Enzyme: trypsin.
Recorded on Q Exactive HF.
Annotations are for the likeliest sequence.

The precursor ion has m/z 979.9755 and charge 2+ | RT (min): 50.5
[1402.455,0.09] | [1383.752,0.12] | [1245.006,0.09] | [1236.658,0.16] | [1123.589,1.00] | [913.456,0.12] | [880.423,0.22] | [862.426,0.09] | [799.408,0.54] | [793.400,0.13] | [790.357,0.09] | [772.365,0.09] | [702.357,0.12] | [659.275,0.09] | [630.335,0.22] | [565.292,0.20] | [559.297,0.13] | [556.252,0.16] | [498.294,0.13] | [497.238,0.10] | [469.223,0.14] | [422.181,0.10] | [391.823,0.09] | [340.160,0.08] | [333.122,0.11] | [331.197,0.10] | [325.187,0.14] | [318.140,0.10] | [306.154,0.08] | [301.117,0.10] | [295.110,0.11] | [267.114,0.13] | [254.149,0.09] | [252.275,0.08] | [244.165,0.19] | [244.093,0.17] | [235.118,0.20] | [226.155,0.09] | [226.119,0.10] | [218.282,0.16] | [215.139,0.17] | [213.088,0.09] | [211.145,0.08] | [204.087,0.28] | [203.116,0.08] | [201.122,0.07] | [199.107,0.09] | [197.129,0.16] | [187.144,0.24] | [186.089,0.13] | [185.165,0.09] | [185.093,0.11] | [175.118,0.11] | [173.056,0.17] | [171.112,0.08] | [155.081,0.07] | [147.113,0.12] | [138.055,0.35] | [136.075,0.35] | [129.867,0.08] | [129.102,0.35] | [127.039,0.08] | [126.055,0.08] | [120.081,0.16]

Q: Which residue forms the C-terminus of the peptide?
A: K, that is, lysine.

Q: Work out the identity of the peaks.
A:
- y1, 147.11
- y2, 244.17
- y3, 331.20
- y5, 565.29
- y6, 702.36
- y7, 799.41
- y8, 913.46
- y10, 1123.59
- y12, 1383.75
- b2, 173.06
- b3, 244.09
- b4, 301.12
- y1-H2O, 129.10
- y2-H2O, 226.16
- b7-CH4SO, 659.28
- b8-CH4SO, 772.37
- int GAG, 186.09
- int PHA, 306.15
- int PLN, 325.19
- int GQM[Oxidation], 333.12
- int PHAYS, 556.25
- int PLNPH, 559.30
- int PLNPHA, 630.34
- Imm-F, 120.08
- Imm-Y, 136.08

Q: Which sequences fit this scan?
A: DGAGQM[Oxidation]FIPLNPHAYSPK, almost certain

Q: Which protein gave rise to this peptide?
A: Catalase B (catB, Q92405, Aspergillus fumigatus), residues 420 to 437 (shared; other genes: 5).

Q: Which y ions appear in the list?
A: y1, y2, y3, y5, y6, y7, y8, y10 and y12.

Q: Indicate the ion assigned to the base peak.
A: Ion y10 is the peak at m/z 1123.589: the last 10 residues (PLNPHAYSPK), charge 1+.

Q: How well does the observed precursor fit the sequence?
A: The mass error is +0.4 ppm, as the calculated m/z is 979.9751.